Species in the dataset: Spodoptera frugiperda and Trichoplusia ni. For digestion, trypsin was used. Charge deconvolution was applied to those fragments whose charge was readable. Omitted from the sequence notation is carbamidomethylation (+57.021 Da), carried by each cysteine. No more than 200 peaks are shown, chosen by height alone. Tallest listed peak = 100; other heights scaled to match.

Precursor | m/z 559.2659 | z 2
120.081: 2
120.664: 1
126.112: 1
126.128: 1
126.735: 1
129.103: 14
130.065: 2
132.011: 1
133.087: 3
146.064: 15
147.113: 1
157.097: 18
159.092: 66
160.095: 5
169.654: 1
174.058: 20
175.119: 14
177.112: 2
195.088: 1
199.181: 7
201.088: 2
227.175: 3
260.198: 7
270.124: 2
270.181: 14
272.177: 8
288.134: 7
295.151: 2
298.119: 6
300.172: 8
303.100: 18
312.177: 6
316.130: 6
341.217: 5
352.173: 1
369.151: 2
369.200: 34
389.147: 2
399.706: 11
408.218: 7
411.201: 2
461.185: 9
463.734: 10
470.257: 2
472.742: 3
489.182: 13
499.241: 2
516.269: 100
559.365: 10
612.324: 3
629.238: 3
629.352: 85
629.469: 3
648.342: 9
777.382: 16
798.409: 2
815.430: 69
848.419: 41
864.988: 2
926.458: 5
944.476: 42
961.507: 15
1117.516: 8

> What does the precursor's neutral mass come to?
First m/z − 1.00728, then × 2: 1116.517 Da.

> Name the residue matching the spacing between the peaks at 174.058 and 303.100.
Peak-to-peak difference 129.042; matches glutamate (E), residue mass 129.043.

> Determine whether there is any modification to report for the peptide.
Yes, the following: acetylation on the N-terminus.

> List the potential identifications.
1) [+42.0106]-MEWLFGHR (confidence 0.99)

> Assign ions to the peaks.
175.119 y(1); 312.177 y(2); 369.200 y(3); 516.269 y(4); 629.352 y(5); 815.430 y(6); 408.218 y(6)(2+); 944.476 y(7); 472.742 y(7)(2+); 174.058 b(1); 303.100 b(2); 489.182 b(3); 295.151 y(2)-NH3; 352.173 y(3)-NH3; 499.241 y(4)-NH3; 612.324 y(5)-NH3; 798.409 y(6)-NH3; 399.706 y(6)-NH3(2+); 926.458 y(7)-H2O; 463.734 y(7)-H2O(2+); 146.064 a(1); 461.185 a(3); 195.088 internal GH; 272.177 internal WL-CO; 288.134 internal EW-CO; 298.119 internal EW-H2O; 300.172 internal WL; 316.130 internal EW; 120.081 imm. F; 159.092 imm. W; 160.095 imm. W 13C

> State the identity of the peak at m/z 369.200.
The identity of the m/z 369.200 peak is y(3): the last 3 residues (GHR), charge 1+.

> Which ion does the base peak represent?
The ion observed at m/z 516.269 is y(4). It represents the last 4 residues (FGHR), charge 1+.

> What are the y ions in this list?
y1, y2, y3, y4, y5, y6 and y7.

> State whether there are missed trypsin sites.
It has none.